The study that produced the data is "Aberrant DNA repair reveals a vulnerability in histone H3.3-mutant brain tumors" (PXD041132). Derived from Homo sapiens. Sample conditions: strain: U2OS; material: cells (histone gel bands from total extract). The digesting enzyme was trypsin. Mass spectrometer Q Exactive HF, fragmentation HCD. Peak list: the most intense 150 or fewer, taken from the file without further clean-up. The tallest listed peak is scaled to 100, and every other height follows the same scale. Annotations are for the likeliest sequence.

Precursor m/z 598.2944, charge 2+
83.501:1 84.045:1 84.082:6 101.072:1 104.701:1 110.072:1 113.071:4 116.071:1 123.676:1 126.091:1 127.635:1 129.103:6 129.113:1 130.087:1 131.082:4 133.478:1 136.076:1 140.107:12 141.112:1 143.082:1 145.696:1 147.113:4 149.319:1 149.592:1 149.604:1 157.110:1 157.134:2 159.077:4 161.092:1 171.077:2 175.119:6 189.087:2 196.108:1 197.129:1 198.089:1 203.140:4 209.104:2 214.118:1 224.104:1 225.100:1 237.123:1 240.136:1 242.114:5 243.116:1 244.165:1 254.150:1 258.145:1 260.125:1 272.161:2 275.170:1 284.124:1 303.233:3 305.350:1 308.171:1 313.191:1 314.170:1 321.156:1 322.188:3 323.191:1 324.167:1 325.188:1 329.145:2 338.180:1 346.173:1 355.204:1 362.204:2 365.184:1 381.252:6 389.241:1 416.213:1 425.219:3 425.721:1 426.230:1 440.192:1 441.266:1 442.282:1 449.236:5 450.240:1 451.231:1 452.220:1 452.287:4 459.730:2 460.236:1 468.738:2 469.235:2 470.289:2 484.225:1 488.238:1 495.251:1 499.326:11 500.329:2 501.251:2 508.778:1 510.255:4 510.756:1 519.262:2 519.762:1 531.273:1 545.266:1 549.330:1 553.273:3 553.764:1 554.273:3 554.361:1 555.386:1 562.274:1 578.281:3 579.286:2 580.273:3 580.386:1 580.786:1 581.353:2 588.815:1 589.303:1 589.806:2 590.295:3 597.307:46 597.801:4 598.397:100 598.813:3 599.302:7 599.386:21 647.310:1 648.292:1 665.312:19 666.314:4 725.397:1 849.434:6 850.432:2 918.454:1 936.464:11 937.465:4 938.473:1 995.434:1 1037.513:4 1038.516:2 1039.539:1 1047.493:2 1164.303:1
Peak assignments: 84.05 (immonium E-H2O) | 84.08 (immonium K-NH3) | 101.07 (immonium Q) | 129.10 (y1-H2O+) | 130.09 (y1-NH3+) | 131.08 (a2+) | 147.11 (y1+) | 159.08 (b2+) | 242.11 (b3-H2O+) | 243.12 (b3-H2O+ M+1) | 258.15 (y2-NH3+) | 260.13 (b3+) | 275.17 (y2+) | 329.15 (b4-H2O+) | 362.20 (y3+) | 416.21 (y7-H2O++) | 425.22 (y7++) | 425.72 (y7++ M+1) | 449.24 (y4+) | 450.24 (y4+ M+1) | 459.73 (y8-H2O++) | 460.24 (y8-H2O++ M+1) | 468.74 (y8++) | 469.24 (y8++ M+1) | 488.24 (int(SK[+56.0262]SE)) | 510.26 (y9-H2O++) | 510.76 (y9-H2O++ M+1) | 519.26 (y9++) | 519.76 (y9++ M+1) | 578.28 (y5+) | 579.29 (y5+ M+1) | 648.29 (y6-NH3+) | 665.31 (y6+) | 666.31 (y6+ M+1) | 849.43 (y7+) | 850.43 (y7+ M+1) | 918.45 (y8-H2O+) | 936.46 (y8+) | 937.47 (y8+ M+1) | 938.47 (y8+ M+2) | 1037.51 (y9+) | 1038.52 (y9+ M+1)
Assignment: ASTSK[+56.0262]SESSQK, 90%
Formula: C47H82N14O22 | Calculated mass: 1194.5728 Da | Precursor mass error: +1.2 ppm | Share of listed intensity explained: 28% | Bond coverage: 9 of 10 | Taxon: Homo sapiens | Precursor neutral mass: 1194.574 Da | Residues the ladder does not order: A1-S2